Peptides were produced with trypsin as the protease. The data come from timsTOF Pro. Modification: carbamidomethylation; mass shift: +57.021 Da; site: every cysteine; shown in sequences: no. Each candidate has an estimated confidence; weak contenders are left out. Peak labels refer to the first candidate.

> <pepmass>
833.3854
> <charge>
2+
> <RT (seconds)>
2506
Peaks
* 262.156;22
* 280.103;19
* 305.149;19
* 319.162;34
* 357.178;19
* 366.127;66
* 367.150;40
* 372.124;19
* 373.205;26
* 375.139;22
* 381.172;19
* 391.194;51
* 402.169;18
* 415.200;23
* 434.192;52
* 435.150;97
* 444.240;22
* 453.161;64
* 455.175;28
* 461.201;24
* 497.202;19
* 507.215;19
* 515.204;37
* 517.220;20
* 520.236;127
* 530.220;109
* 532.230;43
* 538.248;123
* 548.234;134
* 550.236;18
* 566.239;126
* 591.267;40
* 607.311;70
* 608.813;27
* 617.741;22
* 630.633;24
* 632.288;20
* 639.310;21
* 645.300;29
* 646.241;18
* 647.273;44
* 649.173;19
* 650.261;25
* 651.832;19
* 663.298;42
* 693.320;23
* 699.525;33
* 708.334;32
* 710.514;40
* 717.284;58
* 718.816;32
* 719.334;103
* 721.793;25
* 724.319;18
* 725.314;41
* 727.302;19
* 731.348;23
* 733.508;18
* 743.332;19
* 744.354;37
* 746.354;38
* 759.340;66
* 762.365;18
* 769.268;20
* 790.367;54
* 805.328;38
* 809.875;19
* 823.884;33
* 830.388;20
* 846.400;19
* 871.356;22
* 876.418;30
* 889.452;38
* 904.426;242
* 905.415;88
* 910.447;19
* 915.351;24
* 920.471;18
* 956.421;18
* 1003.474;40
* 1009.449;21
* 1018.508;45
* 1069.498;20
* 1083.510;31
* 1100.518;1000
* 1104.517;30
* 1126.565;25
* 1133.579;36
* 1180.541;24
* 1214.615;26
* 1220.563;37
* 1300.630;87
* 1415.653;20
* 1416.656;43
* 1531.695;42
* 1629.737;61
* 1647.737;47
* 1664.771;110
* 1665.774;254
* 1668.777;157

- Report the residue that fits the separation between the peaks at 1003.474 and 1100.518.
  The spacing of 97.044 matches proline (P), whose residue mass is 97.053.

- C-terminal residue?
  Arginine, i.e. R.

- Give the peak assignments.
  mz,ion
262.156,y2
391.194,y3
591.267,y5
719.334,y6
790.367,y7
904.426,y8
1003.474,y9
1100.518,y10
607.311,y11++
1300.630,y12
1415.653,y13
708.334,y13++
366.127,b3
453.161,b4
566.239,b5
663.298,b6
762.365,b7
876.418,b8
1083.510,y10-NH3
435.150,b4-H2O
548.234,b5-H2O
645.300,b6-H2O
744.354,b7-H2O
538.248,a5
1665.774,parent
639.310,PVNAQE internal

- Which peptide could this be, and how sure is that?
  SYDSLPVNAQEAESR [confident]

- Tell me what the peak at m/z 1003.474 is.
  The ion at m/z 1003.474 is y9, corresponding to the last 9 residues (VNAQEAESR), charge 1+.

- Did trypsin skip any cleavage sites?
  Zero.